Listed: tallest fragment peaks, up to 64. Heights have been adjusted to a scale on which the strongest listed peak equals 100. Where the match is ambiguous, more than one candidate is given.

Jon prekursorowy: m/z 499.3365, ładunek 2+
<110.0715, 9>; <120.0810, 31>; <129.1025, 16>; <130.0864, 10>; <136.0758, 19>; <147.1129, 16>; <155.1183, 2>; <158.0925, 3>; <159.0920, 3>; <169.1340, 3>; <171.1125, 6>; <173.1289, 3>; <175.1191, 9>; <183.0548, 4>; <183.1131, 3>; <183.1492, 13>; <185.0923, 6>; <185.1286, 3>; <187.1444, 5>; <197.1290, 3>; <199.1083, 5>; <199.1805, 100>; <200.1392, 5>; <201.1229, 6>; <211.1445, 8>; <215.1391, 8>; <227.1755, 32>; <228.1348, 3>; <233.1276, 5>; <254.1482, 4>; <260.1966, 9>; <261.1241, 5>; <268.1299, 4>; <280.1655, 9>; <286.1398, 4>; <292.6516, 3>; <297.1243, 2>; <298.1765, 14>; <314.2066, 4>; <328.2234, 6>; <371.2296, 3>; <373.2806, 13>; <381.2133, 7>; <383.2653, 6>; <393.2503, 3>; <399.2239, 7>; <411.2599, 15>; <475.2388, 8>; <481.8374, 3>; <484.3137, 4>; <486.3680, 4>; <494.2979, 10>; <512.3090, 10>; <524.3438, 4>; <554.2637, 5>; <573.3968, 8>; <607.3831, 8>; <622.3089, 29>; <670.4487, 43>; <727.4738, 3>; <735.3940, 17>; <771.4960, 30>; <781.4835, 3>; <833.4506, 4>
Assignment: LITPSILLK (99%)
Modified residues: none; Elemental formula: C48H88N10O12; Calculated monoisotopic mass: 996.6583 Da; Precursor mass error: +0.1 ppm; Share of listed intensity explained: 65%; Cleavages seen: 7 of 8; Protein's organism: Spodoptera frugiperda; Neutral mass: 996.658 Da; Residues whose order the peaks leave open: none
Identified fragments:
<110.0715, 9> = ?; <120.0810, 31> = ?; <129.1025, 16> = y(1)-H2O; <130.0864, 10> = y(1)-NH3; <136.0758, 19> = ?; <147.1129, 16> = y(1); <155.1183, 2> = ?; <158.0925, 3> = ?; <159.0920, 3> = ?; <169.1340, 3> = ?; <171.1125, 6> = TP-CO internal; <173.1289, 3> = SI-CO internal; <175.1191, 9> = ?; <183.0548, 4> = ?; <183.1131, 3> = SI-H2O internal; <183.1492, 13> = ?; <185.0923, 6> = PS internal; <185.1286, 3> = ?; <187.1444, 5> = IT-CO internal; <197.1290, 3> = IT-H2O internal; <199.1083, 5> = TP internal; <199.1805, 100> = a(2); <200.1392, 5> = ?; <201.1229, 6> = SI internal; <211.1445, 8> = ?; <215.1391, 8> = IT internal; <227.1755, 32> = b(2); <228.1348, 3> = ?; <233.1276, 5> = ?; <254.1482, 4> = ?; <260.1966, 9> = y(2); <261.1241, 5> = ?; <268.1299, 4> = TPS-H2O internal; <280.1655, 9> = PSI-H2O internal; <286.1398, 4> = TPS internal; <292.6516, 3> = ?; <297.1243, 2> = ?; <298.1765, 14> = PSI internal; <314.2066, 4> = SIL internal; <328.2234, 6> = b(3); <371.2296, 3> = ?; <373.2806, 13> = y(3); <381.2133, 7> = ?; <383.2653, 6> = ?; <393.2503, 3> = ?; <399.2239, 7> = ITPS internal; <411.2599, 15> = PSIL internal; <475.2388, 8> = ?; <481.8374, 3> = ?; <484.3137, 4> = a(5); <486.3680, 4> = y(4); <494.2979, 10> = b(5)-H2O; <512.3090, 10> = b(5); <524.3438, 4> = PSILL internal; <554.2637, 5> = ?; <573.3968, 8> = y(5); <607.3831, 8> = b(6)-H2O; <622.3089, 29> = ?; <670.4487, 43> = y(6); <727.4738, 3> = ?; <735.3940, 17> = ?; <771.4960, 30> = y(7); <781.4835, 3> = ?; <833.4506, 4> = ?

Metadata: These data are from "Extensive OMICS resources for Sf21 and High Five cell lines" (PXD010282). Species in the dataset: Spodoptera frugiperda and Trichoplusia ni. Digestion was done with trypsin. Peaks come from MaxQuant's processed lists, in which most multiply charged fragments are given as 1+.